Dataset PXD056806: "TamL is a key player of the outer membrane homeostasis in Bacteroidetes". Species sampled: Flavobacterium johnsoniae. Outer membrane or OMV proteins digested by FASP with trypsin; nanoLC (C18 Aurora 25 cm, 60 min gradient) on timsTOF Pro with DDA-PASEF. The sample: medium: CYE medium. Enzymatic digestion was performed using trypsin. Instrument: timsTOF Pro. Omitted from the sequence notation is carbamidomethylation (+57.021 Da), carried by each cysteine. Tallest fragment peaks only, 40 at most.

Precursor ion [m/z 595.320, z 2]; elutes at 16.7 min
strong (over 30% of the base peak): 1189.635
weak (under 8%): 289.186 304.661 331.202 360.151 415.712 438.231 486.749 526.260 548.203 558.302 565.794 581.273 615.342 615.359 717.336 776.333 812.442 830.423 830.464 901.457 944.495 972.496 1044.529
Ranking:
#1 RLASECLAAAK: 0.80
Assigned peaks: y3 = 289.186, b7^2 = 415.712, b9^2 = 486.749, b6 = 717.336, b7 = 830.423, b8 = 901.457, a9 = 944.495, b9 = 972.496, parent = 1189.635